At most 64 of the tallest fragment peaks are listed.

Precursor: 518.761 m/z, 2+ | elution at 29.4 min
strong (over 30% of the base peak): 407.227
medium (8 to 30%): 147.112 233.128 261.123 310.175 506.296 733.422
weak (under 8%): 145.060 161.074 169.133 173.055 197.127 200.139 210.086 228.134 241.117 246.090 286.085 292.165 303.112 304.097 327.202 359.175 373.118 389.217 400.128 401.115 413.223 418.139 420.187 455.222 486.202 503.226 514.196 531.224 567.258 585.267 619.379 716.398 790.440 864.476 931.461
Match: DGMNLVPYK [0.99]
PTMs: none | Formula: C46H73N11O14S | Theoretical neutral mass: 1035.5059 Da | Matched intensity: 91% | Cleavages seen: 7 of 8 | Precursor neutral mass: 1035.507 Da
Assignments: 145.060 [a2] | 147.112 [y1] | 169.133 [int. VP-CO] | 173.055 [b2] | 197.127 [int. VP] | 200.139 [int. NL-CO] | 228.134 [int. NL] | 233.128 [int. PY-CO] | 246.090 [int. MN] | 261.123 [int. PY] | 286.085 [b3-H2O] | 292.165 [y2-H2O] | 303.112 [int. GMN] | 304.097 [b3] | 310.175 [y2] | 327.202 [int. NLV] | 359.175 [int. MNL] | 389.217 [y3-H2O] | 400.128 [b4-H2O] | 401.115 [b4-NH3] | 407.227 [y3] | 418.139 [b4] | 503.226 [a5] | 506.296 [y4] | 514.196 [b5-NH3] | 531.224 [b5] | 619.379 [y5] | 716.398 [y6-NH3] | 733.422 [y6]

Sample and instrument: Taxon: Arabidopsis thaliana. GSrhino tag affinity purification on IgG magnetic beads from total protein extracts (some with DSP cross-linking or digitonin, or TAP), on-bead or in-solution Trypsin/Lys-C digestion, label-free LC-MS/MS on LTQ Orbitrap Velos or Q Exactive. Digestion protease: trypsin.